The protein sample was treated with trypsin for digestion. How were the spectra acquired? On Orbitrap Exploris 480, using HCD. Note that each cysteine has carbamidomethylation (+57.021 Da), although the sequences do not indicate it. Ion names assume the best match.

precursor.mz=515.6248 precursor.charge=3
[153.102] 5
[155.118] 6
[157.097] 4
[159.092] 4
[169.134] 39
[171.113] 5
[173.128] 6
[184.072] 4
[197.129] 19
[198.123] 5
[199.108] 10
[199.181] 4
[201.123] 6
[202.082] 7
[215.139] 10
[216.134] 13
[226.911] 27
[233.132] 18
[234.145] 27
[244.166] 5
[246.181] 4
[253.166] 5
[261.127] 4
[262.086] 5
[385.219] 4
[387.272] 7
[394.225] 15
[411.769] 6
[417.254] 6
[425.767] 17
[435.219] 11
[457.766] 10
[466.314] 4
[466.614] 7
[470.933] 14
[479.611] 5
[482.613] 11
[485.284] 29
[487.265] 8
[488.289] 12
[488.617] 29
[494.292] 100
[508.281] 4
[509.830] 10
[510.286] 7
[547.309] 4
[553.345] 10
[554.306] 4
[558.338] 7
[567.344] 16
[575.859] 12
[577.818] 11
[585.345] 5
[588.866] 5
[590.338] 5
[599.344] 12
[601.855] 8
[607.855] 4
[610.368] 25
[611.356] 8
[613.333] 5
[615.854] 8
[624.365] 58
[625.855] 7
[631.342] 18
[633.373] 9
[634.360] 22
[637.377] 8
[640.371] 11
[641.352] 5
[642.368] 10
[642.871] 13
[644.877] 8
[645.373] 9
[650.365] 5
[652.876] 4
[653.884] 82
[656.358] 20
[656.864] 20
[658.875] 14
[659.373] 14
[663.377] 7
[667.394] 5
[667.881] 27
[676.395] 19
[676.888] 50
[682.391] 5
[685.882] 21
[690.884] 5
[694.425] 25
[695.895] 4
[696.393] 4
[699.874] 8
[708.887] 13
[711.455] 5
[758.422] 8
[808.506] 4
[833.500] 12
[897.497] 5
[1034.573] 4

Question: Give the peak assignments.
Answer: 234.145 is y2 +SK, 435.219 is y4 +SN, 631.342 is y6 +PV, 394.225 is y7 2+ +R, 508.281 is y9 2+ +LD, 642.871 is y11 2+ +IR, 466.614 is y12 3+ +L, 261.127 is b2 +M(ox)L, 758.422 is b6, 457.766 is b7 2+ +R, 599.344 is b10 2+ +PVS, 656.358 is b11 2+ +N, 699.874 is b12 2+ +S, 216.134 is y2-H2O, 613.333 is y6-H2O, 385.219 is y7-H2O 2+, 577.818 is y10-NH3 2+, 634.360 is y11-NH3 2+, 197.129 is b2-CH4SO, 466.314 is b4-CH4SO, 694.425 is b6-CH4SO, 897.497 is b7-NH3, 547.309 is b9-NH3 2+, 590.338 is b10-H2O 2+, 690.884 is b12-H2O 2+, 233.132 is a2, 494.292 is precursor-CH4SO 3+, 656.864 is b11 2+ 13C

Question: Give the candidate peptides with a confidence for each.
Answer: M(ox)LIRLDRPVSNSK
ID confidence: confident, 99%